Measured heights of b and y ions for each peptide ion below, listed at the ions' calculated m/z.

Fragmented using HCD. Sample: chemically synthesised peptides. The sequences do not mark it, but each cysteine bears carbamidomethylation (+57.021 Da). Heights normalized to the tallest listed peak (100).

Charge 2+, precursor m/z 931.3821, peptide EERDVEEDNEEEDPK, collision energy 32
[147.113,6] y(1) | [244.166,100] y(2) |
[359.193,3] y(3) | [415.194,2] b(3) |
[488.235,2] y(4) | [530.221,2] b(4) |
[617.278,2] y(5) | [623.247,2] b(10)^2 |
[629.289,3] b(5) | [758.332,3] b(6) |
[802.340,3] y(13)^2 | [860.363,3] y(7) |
[866.861,3] y(14)^2 | [887.374,2] b(7) |
[1002.401,10] b(8) | [1104.433,2] y(9) |
[1116.444,2] b(9) | [1233.475,1] y(10) |
[1245.487,3] b(10) | [1332.544,2] y(11) |
[1374.529,4] b(11) | [1503.572,6] b(12) |
[1618.599,60] b(13)

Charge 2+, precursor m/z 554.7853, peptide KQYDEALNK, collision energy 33
[147.113,37] y(1) | [257.161,14] b(2) |
[261.156,80] y(2) | [374.240,24] y(3) |
[420.224,6] b(3) | [445.277,24] y(4) |
[481.733,14] b(8)^2 | [535.251,12] b(4) |
[574.320,24] y(5) | [664.294,14] b(5) |
[689.346,22] y(6) | [735.331,39] b(6) |
[848.415,33] b(7) | [852.410,100] y(7) |
[962.458,24] b(8) | [980.468,43] y(8)

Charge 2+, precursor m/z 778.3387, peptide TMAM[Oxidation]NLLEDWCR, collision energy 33
[175.119,19] y(1) | [233.095,28] b(2) |
[304.133,21] b(3) | [335.150,13] y(2) |
[451.168,10] b(4) | [521.229,45] y(3) |
[565.211,4] b(5) | [636.256,38] y(4) |
[678.295,8] b(6) | [765.298,67] y(5) |
[878.383,100] y(6) | [991.467,34] y(7) |
[1105.510,53] y(8) | [1252.545,7] y(9) |
[1323.582,15] y(10)

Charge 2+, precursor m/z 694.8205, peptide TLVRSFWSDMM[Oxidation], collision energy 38
[166.053,100] y(1) | [215.139,23] b(2) |
[297.094,25] y(2) | [314.207,4] b(3) |
[470.309,9] b(4) | [499.153,2] y(4) |
[538.220,2] y(8)^2 | [557.341,5] b(5) |
[704.409,10] b(6) | [890.488,9] b(7) |
[977.520,4] b(8) | [1092.547,69] b(9) |
[1223.588,3] b(10)

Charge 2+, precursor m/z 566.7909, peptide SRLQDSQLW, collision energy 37
[205.097,67] y(1) | [244.140,6] b(2) |
[318.181,15] y(2) | [344.175,4] b(6)^2 |
[357.224,6] b(3) | [485.283,17] b(4) |
[600.310,52] b(5) | [687.342,23] b(6) |
[815.401,100] b(7) | [928.485,33] b(8)

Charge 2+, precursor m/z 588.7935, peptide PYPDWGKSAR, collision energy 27
[175.119,2] y(1) | [261.123,25] b(2) |
[333.188,1] y(3) | [352.696,4] y(6)^2 |
[410.209,2] y(7)^2 | [458.735,100] y(8)^2 |
[473.203,2] b(4) | [518.305,5] y(5) |
[540.267,18] y(9)^2 | [704.384,12] y(6) |
[819.411,4] y(7) | [916.464,73] y(8) |
[1079.527,2] y(9)

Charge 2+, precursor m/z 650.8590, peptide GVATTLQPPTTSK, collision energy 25
[157.097,7] b(2) | [228.134,7] b(3) |
[234.145,2] y(2) | [329.182,7] b(4) |
[335.193,2] y(3) | [430.230,4] b(5) |
[436.240,2] y(4) | [533.293,4] y(5) |
[537.295,4] y(10)^2 | [543.314,8] b(6) |
[572.814,3] y(11)^2 | [630.346,100] y(6) |
[671.372,11] b(7) | [758.404,20] y(7) |
[871.488,20] y(8) | [972.536,18] y(9) |
[1073.584,11] y(10) | [1144.621,7] y(11)